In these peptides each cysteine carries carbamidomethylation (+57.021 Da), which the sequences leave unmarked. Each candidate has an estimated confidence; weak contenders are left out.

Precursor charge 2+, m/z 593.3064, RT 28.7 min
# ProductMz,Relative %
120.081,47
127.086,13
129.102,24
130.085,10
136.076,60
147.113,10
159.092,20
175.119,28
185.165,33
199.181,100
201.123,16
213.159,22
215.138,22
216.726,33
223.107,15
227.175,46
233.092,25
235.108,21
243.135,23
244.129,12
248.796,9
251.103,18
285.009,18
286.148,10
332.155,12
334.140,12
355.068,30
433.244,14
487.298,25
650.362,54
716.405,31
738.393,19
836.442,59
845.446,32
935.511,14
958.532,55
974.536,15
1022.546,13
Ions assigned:
mz,ion
175.12,y1 +R
487.30,y4 +ALQ
650.36,y5 +Y
836.44,y6 +W
935.51,y7 +V
1022.55,y8 +S
251.10,b2 +YS
286.15,y2-NH3
233.09,b2-H2O
223.11,a2
136.08,immonium Y
159.09,immonium W
First choice: YSVWYALQR (confidence 99%)
Modifications: none
Molecular formula: C57H80N14O14
Mass error: +0.3 ppm
Intensity explained: 33%
Bonds covered: 6 of 8
Protein match: Transketolase-like pyrimidine-binding domain-containing protein (H312_01747, A0A059F1H9)
Protein positions: 498-506
Protein's organism: Anncaliia algerae
Neutral mass: 1184.598 Da
Stretches of unproven order: A6-Q8

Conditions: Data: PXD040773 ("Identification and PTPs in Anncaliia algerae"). The sample was obtained from Anncaliia algerae. Sample conditions: material: purified polar tubes from germinated spores; extract: sequential extract: 2.5% SDS, then 2.5% SDS with 100 mM DTT. The sample was digested using trypsin. Which instrument and fragmentation? Q Exactive HF and HCD.